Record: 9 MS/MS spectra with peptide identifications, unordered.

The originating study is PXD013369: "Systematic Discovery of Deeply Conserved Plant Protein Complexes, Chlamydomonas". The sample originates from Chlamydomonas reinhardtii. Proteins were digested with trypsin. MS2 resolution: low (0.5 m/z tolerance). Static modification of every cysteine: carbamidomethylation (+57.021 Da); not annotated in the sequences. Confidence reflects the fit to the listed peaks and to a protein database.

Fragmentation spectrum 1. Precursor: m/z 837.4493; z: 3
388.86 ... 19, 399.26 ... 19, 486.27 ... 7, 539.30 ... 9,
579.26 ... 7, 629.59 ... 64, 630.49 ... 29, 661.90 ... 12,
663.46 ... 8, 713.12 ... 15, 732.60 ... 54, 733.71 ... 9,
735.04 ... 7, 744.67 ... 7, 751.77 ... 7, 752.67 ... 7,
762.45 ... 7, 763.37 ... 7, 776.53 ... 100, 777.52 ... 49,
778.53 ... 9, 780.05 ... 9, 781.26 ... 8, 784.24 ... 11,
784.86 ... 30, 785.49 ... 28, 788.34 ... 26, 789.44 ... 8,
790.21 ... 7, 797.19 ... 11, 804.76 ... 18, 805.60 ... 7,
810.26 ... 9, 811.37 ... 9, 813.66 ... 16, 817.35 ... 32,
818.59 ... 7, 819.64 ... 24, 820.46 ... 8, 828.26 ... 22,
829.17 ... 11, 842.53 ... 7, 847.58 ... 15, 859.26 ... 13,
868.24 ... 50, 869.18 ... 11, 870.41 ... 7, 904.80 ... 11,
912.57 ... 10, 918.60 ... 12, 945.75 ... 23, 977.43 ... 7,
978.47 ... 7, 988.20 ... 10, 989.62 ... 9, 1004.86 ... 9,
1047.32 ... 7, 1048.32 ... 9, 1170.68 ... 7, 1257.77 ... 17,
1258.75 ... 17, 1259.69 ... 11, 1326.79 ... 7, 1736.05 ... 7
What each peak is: y8+ at 776.53, y8++ at 388.86, y9+ at 847.58, y10+ at 918.60, y11+ at 989.62, y13++ at 579.26, b17++ at 797.19, b19++ at 868.24, y15-NH3+ at 1326.79, y15-H2O++ at 663.46, b19-H2O++ at 859.26, y8+ iso1 at 777.52
Interpretation: IKEQVDAVLGGGDAPAAAAPPPAAAPR [probable]
Molecular formula: C110H180N32O35
Mass error: -1.1 ppm
Protein match: Centrosomal protein of 104 kDa (CHLRE_10g431150v5, A0A2K3D9W0)
Residues: 677-703

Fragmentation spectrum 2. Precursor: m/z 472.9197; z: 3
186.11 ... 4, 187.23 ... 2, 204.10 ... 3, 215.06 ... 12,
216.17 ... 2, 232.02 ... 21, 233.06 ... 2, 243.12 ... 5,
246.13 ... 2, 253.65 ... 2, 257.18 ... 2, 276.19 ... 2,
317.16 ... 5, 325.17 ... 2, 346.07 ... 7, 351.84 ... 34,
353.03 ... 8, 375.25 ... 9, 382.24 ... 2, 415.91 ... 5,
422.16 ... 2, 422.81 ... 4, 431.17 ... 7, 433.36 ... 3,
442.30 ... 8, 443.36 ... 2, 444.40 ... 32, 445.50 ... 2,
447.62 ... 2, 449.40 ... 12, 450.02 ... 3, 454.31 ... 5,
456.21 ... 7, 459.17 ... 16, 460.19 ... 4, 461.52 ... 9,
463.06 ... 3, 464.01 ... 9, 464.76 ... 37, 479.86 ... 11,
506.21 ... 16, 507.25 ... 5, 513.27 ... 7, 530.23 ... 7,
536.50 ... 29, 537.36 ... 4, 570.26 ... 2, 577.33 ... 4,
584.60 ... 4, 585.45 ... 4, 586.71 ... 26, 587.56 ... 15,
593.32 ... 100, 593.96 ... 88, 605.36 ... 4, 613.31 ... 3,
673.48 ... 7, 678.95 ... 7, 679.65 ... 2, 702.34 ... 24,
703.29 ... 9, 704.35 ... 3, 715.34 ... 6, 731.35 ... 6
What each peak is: y2+ at 276.19, y3+ at 375.25, y4+ at 506.21, y5+ at 605.36, y6+ at 702.34, y6++ at 351.84, y8++ at 444.40, y9++ at 479.86, y10++ at 536.50, y11++ at 593.32, y12+++ at 449.40, b2+ at 232.02, b3+ at 346.07, b4+ at 459.17, b5+ at 530.23, b7+ at 715.34, b9++ at 456.21, b4+ iso1 at 460.19, y4+ iso1 at 507.25, y6+ iso1 at 703.29
Interpretation: ACNLAGKPVMVTR [confident]
Molecular formula: C59H105N19O17S2
Mass error: -0.3 ppm
Protein match: Pyruvate kinase (CHLRE_02g147900v5, A0A2K3E3L1)
Residues: 302-314

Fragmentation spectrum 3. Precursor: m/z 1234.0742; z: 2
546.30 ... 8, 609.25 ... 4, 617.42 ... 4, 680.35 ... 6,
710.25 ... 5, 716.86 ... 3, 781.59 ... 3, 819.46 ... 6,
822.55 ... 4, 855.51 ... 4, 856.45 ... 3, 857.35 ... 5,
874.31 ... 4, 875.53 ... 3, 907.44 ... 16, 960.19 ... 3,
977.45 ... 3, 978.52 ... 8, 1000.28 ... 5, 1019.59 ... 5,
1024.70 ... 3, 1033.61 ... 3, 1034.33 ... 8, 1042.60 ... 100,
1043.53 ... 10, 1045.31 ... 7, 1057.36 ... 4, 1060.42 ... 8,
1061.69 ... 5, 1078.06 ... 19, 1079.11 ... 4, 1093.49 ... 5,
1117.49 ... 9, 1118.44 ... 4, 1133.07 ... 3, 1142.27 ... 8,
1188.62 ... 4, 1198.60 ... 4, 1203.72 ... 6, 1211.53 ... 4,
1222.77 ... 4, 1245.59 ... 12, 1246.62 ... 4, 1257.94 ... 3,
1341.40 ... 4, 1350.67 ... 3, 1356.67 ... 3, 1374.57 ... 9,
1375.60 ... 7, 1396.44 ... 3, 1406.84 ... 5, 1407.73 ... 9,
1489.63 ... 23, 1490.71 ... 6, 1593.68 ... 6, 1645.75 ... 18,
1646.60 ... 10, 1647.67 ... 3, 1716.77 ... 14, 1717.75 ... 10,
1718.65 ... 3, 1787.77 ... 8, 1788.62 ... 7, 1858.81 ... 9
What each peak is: y6+ at 546.30, y7+ at 617.42, y9+ at 874.31, y11+ at 1060.42, y12+ at 1117.49, y13+ at 1188.62, y14+ at 1245.59, y15+ at 1374.57, y16+ at 1489.63, y18+ at 1645.75, y19+ at 1716.77, y20+ at 1787.77, y21+ at 1858.81, y24++ at 1042.60, y25++ at 1078.06, y27++ at 1142.27, y28++ at 1198.60, b8+ at 609.25, b9+ at 680.35, b11+ at 822.55, b13+ at 978.52, b14+ at 1093.49, b17+ at 1350.67, b18+ at 1407.73, b20+ at 1593.68, y9-NH3+ at 857.35, y15-H2O+ at 1356.67, y12+ iso1 at 1118.44, y14+ iso1 at 1246.62, y15+ iso1 at 1375.60, y16+ iso1 at 1490.71, y18+ iso1 at 1646.60, y19+ iso1 at 1717.75, y20+ iso1 at 1788.62
Interpretation: ALGAAPGAAAAGVDEGAGGEEQAGAGEGR [confident]
Molecular formula: C99H159N33O41
Mass error: -1.3 ppm
Protein match: Uncharacterized protein (CHLRE_17g696550v5, A0A2K3CNM3)
Residues: 373-401

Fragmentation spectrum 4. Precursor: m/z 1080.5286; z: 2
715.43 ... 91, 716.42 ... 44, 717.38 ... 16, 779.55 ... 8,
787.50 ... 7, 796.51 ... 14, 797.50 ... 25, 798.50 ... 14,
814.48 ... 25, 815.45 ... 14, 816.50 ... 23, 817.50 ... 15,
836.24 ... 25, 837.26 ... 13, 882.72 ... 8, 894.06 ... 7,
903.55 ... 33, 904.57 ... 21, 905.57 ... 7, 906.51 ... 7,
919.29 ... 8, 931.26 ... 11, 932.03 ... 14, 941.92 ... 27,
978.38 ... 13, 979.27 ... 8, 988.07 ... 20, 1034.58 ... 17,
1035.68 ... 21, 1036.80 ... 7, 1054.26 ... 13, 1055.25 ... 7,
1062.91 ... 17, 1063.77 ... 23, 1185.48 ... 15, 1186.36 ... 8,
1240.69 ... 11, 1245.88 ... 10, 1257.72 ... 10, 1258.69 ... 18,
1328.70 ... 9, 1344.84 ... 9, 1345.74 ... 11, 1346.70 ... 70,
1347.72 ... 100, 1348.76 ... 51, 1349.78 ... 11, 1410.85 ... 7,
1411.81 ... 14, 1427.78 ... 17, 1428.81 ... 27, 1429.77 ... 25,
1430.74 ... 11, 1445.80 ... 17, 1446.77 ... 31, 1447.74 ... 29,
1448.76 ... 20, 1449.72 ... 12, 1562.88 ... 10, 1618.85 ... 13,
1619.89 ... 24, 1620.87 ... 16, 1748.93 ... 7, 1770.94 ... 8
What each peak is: y6+ at 715.43, y7+ at 816.50, y8+ at 903.55, y9+ at 1034.58, y12+ at 1346.70, y13+ at 1447.74, y15+ at 1618.85, y17++ at 931.26, b8+ at 814.48, b12+ at 1257.72, b13+ at 1344.84, b14+ at 1445.80, y12-H2O+ at 1328.70, b8-H2O+ at 796.51, b8-NH3+ at 797.50, b12-NH3+ at 1240.69, b14-H2O+ at 1427.78, b14-NH3+ at 1428.81, y6+ iso1 at 716.42, b8+ iso1 at 815.45, y7+ iso1 at 817.50, y8+ iso1 at 904.57, y13+ iso1 at 1448.76
Interpretation: SVLLEGNTPSQMSTPNLDEK [probable]
Molecular formula: C90H150N24O35S
Mass error: +0.5 ppm

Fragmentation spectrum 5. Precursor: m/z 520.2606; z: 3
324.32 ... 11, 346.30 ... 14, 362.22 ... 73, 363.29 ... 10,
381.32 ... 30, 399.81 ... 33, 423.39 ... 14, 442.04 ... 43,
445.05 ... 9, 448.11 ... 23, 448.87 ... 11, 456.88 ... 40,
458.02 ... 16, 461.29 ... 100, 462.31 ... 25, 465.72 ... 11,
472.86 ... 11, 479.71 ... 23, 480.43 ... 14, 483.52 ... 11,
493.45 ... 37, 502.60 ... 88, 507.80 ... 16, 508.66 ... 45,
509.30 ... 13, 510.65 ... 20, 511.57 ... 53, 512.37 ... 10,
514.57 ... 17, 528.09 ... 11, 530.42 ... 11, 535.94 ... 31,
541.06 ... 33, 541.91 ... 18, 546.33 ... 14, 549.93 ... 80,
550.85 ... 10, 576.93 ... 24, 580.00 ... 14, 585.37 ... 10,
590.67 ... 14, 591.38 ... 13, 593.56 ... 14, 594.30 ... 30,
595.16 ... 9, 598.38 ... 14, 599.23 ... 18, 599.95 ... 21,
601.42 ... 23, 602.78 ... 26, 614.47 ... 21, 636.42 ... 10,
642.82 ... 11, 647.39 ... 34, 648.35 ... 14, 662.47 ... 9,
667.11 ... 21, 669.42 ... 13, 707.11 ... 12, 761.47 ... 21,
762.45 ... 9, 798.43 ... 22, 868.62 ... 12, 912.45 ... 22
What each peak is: y4+ at 362.22, y5+ at 461.29, y6+ at 647.39, y7+ at 761.47, y7++ at 381.32, b5+ at 598.38, b6+ at 669.42, b7+ at 798.43, b7++ at 399.81, b8+ at 912.45, b8++ at 456.88, b9++ at 549.93, b10++ at 599.23, b11++ at 642.82, b13++ at 707.11, y4+ iso1 at 363.29, y5+ iso1 at 462.31, y6+ iso1 at 648.35, y7+ iso1 at 762.45
Interpretation: AFHLEAENWVSGAK [confident]
Molecular formula: C71H103N19O21
Mass error: +1.5 ppm
Protein match: SET domain-containing protein (CHLRE_09g393728v5, A0A2K3DEE8)
Residues: 198-211

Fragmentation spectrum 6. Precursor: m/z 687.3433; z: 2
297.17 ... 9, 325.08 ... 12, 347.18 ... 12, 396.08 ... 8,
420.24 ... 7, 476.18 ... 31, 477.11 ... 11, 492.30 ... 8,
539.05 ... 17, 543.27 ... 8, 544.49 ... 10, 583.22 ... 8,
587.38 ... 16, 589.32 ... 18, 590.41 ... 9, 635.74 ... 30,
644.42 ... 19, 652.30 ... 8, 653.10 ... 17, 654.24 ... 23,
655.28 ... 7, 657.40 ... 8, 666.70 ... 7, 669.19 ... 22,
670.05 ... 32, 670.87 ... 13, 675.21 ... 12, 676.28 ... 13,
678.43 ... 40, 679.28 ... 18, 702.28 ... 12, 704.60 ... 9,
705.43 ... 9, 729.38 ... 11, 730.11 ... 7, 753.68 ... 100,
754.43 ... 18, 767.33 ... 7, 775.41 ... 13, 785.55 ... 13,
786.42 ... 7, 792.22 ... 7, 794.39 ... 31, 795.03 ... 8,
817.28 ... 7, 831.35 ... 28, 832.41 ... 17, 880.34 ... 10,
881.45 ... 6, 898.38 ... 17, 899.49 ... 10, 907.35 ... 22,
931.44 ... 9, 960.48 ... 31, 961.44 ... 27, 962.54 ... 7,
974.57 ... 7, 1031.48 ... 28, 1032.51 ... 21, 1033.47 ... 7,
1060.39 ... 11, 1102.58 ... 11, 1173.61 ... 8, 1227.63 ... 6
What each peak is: y3+ at 347.18, y4+ at 476.18, y5+ at 589.32, y6+ at 702.28, y7+ at 831.35, y8+ at 960.48, y9+ at 1031.48, y10+ at 1102.58, y11+ at 1173.61, y11++ at 587.38, b6+ at 543.27, b9+ at 898.38, b4-H2O+ at 325.08, b5-H2O+ at 396.08, b7-H2O+ at 654.24, b8-H2O+ at 767.33, b9-H2O+ at 880.34, p-H2O++ at 678.43, y4+ iso1 at 477.11, y5+ iso1 at 590.41, b7-H2O+ iso1 at 655.28, y7+ iso1 at 832.41, b9-H2O+ iso1 at 881.45, b9+ iso1 at 899.49, y9+ iso1 at 1032.51
Interpretation: EAAAAEELIEAEK [confident]
Molecular formula: C58H96N14O24
Mass error: -0.1 ppm
Protein match: Uncharacterized protein (CHLRE_06g278255v5, A0A2K3DPC8)
Residues: 375-387

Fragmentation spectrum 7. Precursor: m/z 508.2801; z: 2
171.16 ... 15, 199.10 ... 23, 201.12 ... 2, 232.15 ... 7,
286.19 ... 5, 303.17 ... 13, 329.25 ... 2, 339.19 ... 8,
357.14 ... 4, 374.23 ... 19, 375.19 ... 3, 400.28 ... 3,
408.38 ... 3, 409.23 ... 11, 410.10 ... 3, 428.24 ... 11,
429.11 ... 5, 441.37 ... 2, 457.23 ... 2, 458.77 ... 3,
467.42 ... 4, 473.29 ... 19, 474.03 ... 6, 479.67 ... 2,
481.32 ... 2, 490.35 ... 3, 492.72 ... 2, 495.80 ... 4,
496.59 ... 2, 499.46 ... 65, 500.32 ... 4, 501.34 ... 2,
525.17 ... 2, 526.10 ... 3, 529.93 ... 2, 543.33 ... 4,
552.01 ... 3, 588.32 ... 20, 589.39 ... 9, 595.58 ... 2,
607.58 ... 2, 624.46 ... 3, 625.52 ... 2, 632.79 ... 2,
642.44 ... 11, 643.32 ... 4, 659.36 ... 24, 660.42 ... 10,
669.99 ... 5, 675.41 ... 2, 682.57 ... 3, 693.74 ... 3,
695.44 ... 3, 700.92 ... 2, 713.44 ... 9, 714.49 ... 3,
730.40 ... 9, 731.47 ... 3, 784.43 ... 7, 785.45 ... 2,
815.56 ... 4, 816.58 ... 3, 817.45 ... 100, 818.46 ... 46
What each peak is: y2+ at 232.15, y3+ at 303.17, y4+ at 374.23, y5+ at 473.29, y6+ at 588.32, y7+ at 659.36, y8+ at 730.40, y9+ at 817.45, y9++ at 409.23, y10++ at 458.77, b2+ at 199.10, b5+ at 428.24, b6+ at 543.33, b7+ at 642.44, b8+ at 713.44, b9+ at 784.43, b4-H2O+ at 339.19, b8-H2O+ at 695.44, a2+ at 171.16, a4+ at 329.25, p-H2O++ at 499.46, y4+ iso1 at 375.19, y6+ iso1 at 589.39, b7+ iso1 at 643.32, y7+ iso1 at 660.42, b8+ iso1 at 714.49, y8+ iso1 at 731.47, b9+ iso1 at 785.45, y9+ iso1 at 818.46
Interpretation: VVSAADVAAGR [confident]
Molecular formula: C42H74N14O15
Mass error: -0.2 ppm
Protein match: TRUD domain-containing protein (CHLRE_01g007651v5, A0A2K3E560)
Residues: 819-829

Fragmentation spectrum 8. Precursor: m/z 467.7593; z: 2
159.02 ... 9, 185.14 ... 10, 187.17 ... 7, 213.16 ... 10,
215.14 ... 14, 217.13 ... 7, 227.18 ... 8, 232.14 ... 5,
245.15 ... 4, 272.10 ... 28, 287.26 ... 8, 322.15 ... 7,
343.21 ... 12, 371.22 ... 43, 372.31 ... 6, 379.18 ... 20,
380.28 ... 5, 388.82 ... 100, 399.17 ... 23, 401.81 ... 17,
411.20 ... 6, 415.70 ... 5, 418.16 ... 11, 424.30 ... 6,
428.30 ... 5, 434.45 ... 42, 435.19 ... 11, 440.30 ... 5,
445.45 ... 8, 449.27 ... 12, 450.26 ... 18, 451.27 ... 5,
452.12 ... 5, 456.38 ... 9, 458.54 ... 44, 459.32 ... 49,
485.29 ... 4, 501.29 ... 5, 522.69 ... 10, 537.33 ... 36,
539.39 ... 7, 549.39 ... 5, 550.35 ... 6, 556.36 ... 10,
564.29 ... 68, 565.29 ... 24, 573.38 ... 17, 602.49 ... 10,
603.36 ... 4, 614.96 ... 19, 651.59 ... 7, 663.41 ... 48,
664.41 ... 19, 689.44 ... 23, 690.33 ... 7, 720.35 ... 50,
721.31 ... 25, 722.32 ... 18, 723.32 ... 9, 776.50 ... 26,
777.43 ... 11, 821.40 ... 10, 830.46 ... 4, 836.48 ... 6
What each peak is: y2+ at 322.15, y3+ at 379.18, y4+ at 450.26, y5+ at 564.29, y6+ at 663.41, y7+ at 776.50, y7++ at 388.82, y8++ at 424.30, b2+ at 159.02, b3+ at 272.10, b4+ at 371.22, b5+ at 485.29, b6+ at 556.36, y8-NH3+ at 830.46, b6-NH3+ at 539.39, a4+ at 343.21, p-H2O++ at 458.54, b4+ iso1 at 372.31, y3+ iso1 at 380.28, y4+ iso1 at 451.27, y5+ iso1 at 565.29, y6+ iso1 at 664.41, y7+ iso1 at 777.43
Interpretation: SALVNAGFR [confident]
Molecular formula: C41H67N13O12
Mass error: +0.9 ppm
Protein match: tRNA (guanine(26)-N(2))-dimethyltransferase (CHLRE_10g422000v5, A0A2K3D992)
Residues: 411-419

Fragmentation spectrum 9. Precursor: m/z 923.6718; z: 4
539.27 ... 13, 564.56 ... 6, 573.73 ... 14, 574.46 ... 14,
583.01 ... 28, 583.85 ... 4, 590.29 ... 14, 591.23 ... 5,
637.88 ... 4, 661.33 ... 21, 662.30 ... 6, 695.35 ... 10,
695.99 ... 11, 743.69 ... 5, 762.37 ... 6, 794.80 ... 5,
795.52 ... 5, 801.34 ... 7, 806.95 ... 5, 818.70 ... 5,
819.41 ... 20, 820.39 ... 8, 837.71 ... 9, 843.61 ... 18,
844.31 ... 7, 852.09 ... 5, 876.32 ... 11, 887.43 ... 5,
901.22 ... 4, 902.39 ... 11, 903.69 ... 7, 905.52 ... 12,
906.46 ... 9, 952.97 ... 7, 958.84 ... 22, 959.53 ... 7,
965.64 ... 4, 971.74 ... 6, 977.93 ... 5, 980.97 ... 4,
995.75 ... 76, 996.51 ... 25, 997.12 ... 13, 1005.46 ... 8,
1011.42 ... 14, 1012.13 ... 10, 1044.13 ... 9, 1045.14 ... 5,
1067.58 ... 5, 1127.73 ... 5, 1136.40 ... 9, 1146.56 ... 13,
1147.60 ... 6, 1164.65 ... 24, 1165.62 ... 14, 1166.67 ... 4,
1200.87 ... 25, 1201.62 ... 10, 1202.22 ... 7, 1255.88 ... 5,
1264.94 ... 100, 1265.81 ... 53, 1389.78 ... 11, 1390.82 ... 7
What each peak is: y5+ at 661.33, y6+ at 762.37, y7+ at 819.41, y9+ at 1067.58, y10+ at 1164.65, y15++ at 852.09, y18+++ at 695.35, b18++ at 995.75, b19++ at 1044.13, b21++ at 1136.40, b22++ at 1200.87, b23++ at 1264.94, b26+++ at 958.84, b28+++ at 1011.42, y7-H2O+ at 801.34, y8-H2O+ at 902.39, y10-H2O+ at 1146.56, y10++ or b16+++ at 583.01, b23+++ or b8-H2O+ at 843.61, y5+ iso1 at 662.30, y7+ iso1 at 820.39, y10+ iso1 at 1165.62
Interpretation: LALVDHPDQDPASYSHDQPPSEQPFTGTPEEMR [probable]
Molecular formula: C159H235N43O57S
Mass error: +1.3 ppm
Protein match: Uncharacterized protein (CHLRE_12g503450v5, A8IJK6)
Residues: 265-297